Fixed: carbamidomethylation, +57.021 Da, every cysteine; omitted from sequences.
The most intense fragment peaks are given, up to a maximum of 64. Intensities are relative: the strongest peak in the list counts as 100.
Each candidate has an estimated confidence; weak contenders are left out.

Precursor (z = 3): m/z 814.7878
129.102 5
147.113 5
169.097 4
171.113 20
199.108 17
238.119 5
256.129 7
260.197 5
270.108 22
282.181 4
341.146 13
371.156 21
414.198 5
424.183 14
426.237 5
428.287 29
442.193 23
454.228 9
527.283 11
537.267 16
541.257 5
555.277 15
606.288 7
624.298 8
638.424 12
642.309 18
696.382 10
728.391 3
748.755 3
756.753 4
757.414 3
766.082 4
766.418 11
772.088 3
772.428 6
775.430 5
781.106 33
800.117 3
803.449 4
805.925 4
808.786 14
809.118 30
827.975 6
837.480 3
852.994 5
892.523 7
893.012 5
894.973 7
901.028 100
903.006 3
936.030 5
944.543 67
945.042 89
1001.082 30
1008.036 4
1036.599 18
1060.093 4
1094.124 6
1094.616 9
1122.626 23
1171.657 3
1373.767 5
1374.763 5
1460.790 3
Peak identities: {"y1 +K": 147.113, "y2 +L": 260.197, "y4 +PA": 428.287, "y6 +PL": 638.424, "y18^2+": 901.028, "y19^2+ +S": 944.543, "y20^2+ +L": 1001.082, "y21^2+ +A": 1036.599, "y22^2+ +D": 1094.124, "y23^2+ +G": 1122.626, "y23^3+": 748.755, "y24^3+ +P": 781.106, "b2 +TP": 199.108, "b3 +G": 256.129, "b4 +D": 371.156, "b5 +A": 442.193, "b6 +L": 555.277, "b7 +S": 642.309, "b21^2+": 1008.036, "y1-H2O": 129.102, "y19-NH3^2+": 936.030, "b3-H2O": 238.119, "b5-H2O": 424.183, "b6-H2O": 537.267, "b7-H2O": 624.298, "a2": 171.113, "a5": 414.198, "a6": 527.283, "precursor-H2O^3+": 808.786, "precursor-NH3^3+": 809.118, "internal PA": 169.097, "internal PGD": 270.108, "internal LPA": 282.181, "internal PGDA": 341.146, "internal PGDAL": 454.228, "internal PGDALS": 541.257, "y19^2+ isotope": 945.042}
Top candidate: TPGDALSPGGGLRPNGQTKPLPALK, 0.90
Mods: none
Error: +1.0 ppm
Intensity explained: 84%
Bonds covered: 11 of 24
Source protein: Egl nine homolog 1 (EGLN1, Q9GZT9)
Protein positions: 168-192
Protein's organism: Homo sapiens
Neutral mass: 2441.342 Da

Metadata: Origin (species): Homo sapiens. The sample: strain: HEK293T; medium: DMEM with 10% fetal calf serum and 2 mM glutamine; method: Q Exactive, HCD, label-free. How were the ions fragmented? By HCD.